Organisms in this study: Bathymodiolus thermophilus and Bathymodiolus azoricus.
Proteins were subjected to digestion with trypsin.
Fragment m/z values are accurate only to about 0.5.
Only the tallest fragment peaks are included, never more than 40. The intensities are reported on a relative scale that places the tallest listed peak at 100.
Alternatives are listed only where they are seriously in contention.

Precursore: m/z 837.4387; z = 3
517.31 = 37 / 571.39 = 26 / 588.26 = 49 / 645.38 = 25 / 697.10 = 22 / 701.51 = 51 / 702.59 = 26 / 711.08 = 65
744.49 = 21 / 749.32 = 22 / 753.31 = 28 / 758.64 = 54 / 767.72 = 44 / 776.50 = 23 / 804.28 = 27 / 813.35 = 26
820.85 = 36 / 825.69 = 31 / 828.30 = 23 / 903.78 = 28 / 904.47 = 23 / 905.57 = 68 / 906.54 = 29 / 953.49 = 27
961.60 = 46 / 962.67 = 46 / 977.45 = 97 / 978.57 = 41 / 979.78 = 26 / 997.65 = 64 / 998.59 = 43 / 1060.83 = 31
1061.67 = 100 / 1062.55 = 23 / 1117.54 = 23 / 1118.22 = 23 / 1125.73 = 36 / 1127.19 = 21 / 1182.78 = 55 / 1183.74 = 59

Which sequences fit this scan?
1. M[Oxidation]ELTTIAKPYANAIFEIAQQNK	0.99

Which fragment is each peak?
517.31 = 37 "y4" / 571.39 = 26 "?" / 588.26 = 49 "y5" / 645.38 = 25 "?" / 697.10 = 22 "?" / 701.51 = 51 "y6" / 702.59 = 26 "y6 13C" / 711.08 = 65 "b13 2+"
744.49 = 21 "?" / 749.32 = 22 "?" / 753.31 = 28 "?" / 758.64 = 54 "?" / 767.72 = 44 "b14 2+" / 776.50 = 23 "b7" / 804.28 = 27 "y14 2+" / 813.35 = 26 "y7-NH3"
820.85 = 36 "?" / 825.69 = 31 "?" / 828.30 = 23 "?" / 903.78 = 28 "y16 2+" / 904.47 = 23 "b8" / 905.57 = 68 "b16 2+" / 906.54 = 29 "?" / 953.49 = 27 "b17-NH3 2+ or b17-H2O 2+"
961.60 = 46 "?" / 962.67 = 46 "?" / 977.45 = 97 "y8" / 978.57 = 41 "y8 13C" / 979.78 = 26 "?" / 997.65 = 64 "b18 2+" / 998.59 = 43 "?" / 1060.83 = 31 "?"
1061.67 = 100 "?" / 1062.55 = 23 "?" / 1117.54 = 23 "y20 2+" / 1118.22 = 23 "?" / 1125.73 = 36 "b20 2+" / 1127.19 = 21 "?" / 1182.78 = 55 "?" / 1183.74 = 59 "?"

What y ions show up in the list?
y4, y5, y6, y8, y14, y16 and y20.

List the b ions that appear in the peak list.
b7, b8, b13, b14, b16, b18 and b20.

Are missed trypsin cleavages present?
No site was missed.

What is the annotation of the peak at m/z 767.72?
m/z 767.72 is assigned as b14 2+, that is, the first 14 residues (MELTTIAKPYANAI), charge 2+.